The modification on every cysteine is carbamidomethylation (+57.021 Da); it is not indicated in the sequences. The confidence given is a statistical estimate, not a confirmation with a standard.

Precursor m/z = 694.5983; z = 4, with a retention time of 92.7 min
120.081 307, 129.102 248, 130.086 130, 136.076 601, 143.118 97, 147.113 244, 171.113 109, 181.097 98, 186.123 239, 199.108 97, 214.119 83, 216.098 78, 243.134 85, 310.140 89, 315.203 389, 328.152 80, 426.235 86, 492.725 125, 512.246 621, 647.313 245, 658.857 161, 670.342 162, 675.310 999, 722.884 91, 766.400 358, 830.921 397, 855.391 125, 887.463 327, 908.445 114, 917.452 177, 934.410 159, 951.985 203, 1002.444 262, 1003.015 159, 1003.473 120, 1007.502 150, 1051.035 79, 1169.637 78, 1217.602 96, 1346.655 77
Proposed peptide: REPEYPTELESQFVMRLPEEPAK - 0.99
Elemental formula: C123H191N31O40S
Matched intensity: 82%
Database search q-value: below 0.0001
Protein match: Transcription initiation factor TFIID subunit 7-like (LOC113504832, A0A7E5WQR1)
Taxon: Trichoplusia ni
Precursor neutral mass: 2774.364 Da
Interpreted peaks: 120.08: immonium F | 129.10: y1-H2O | 130.09: y1-NH3 | 136.08: immonium Y | 147.11: y1 | 171.11: int PT-CO | 181.10: int PT-H2O | 199.11: int PT | 216.10: int SQ | 243.13: int EL | 310.14: int PTE-H2O | 315.20: y3 | 328.15: int PTE | 426.24: y4-H2O | 492.73: b8-H2O++ | 512.25: b4 | 647.31: a5 | 658.86: y11++ | 670.34: y6 | 675.31: b5 | 722.88: y12++ | 766.40: y13++ | 830.92: y14++ | 855.39: b7-H2O | 887.46: y15++ | 951.99: y16++ | 1002.44: b8 | 1051.04: y18++ | 1169.64: y10

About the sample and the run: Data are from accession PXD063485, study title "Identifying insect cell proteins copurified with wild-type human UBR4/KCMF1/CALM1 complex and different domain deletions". The sample was taken from Trichoplusia ni. The protease here was trypsin. Instrument used: Orbitrap Exploris 480. Fragmentation used: HCD.